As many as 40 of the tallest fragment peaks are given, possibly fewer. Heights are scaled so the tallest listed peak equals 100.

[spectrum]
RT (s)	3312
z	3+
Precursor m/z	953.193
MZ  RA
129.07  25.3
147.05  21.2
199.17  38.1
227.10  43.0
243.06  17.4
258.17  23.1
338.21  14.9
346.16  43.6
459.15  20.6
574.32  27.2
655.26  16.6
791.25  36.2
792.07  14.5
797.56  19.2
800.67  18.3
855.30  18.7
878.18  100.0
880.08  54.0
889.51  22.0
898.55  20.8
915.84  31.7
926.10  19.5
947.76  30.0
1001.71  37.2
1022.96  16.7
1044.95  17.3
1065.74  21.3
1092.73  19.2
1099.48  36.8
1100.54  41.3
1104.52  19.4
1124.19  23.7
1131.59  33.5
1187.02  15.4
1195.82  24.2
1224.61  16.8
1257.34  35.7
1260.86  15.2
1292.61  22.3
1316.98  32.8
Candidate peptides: {"LILEQMQKDPQALSDHLKNPVIAQK": 0.99}
PTMs: none; Formula: C126H213N35O38S; Calculated monoisotopic mass: 2856.5531 Da; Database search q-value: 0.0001; Observed mass: 2856.557 Da
Ions assigned: {"129.07": "y1-H2O", "147.05": "y1", "199.17": "a2", "227.10": "b2", "258.17": "y2-NH3", "346.16": "y3", "459.15": "y4", "574.32": "y10²⁺", "655.26": "y6", "800.67": "b21³⁺", "878.18": "y23³⁺", "880.08": "y16²⁺", "1001.71": "y18²⁺", "1044.95": "b18²⁺", "1065.74": "y19²⁺", "1099.48": "b9", "1131.59": "y20²⁺", "1292.61": "b23²⁺"}

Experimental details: Sample organism: Xenopus laevis. The proteins underwent trypsin digestion. Spectra were acquired by HCD fragmentation; the instrument was Orbitrap Fusion. Fragment masses are of low resolution, good to about 0.5 m/z.